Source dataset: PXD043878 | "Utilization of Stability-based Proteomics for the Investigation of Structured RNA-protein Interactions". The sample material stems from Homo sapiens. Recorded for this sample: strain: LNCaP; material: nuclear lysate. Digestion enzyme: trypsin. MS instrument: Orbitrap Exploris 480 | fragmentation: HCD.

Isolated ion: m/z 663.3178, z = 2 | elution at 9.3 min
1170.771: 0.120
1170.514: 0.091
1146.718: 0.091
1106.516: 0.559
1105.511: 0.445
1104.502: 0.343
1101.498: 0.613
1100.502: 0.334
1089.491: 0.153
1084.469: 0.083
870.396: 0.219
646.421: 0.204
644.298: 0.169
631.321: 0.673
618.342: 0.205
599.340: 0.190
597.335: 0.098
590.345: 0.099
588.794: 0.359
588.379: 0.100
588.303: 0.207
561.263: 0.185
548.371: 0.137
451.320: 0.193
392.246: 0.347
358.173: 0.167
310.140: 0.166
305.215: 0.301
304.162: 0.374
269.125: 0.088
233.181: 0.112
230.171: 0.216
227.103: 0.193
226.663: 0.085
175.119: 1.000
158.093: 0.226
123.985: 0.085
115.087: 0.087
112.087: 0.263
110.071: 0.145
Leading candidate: [TMTpro]-SPEM[Oxidation]QEER
Confidence: almost certain
Modified residues: a TMTpro tag on the N-terminus and oxidation on M4
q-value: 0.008
Source protein: Probable ATP-dependent RNA helicase DHX37 (DHX37, Q8IY37)
Organism: Homo sapiens
Precursor neutral mass: 1324.621 Da
Residues the ladder does not order: P2-E3, Q5-E6
Peaks accounted for:
175.119,y1
304.162,y2
561.263,y4
392.246,b1
618.342,b3
158.093,y1-17
644.298,y5-64
870.396,y7-64
590.345,a3
631.321,parent-64(2+)
112.087,Imm-R-17
305.215,whole tag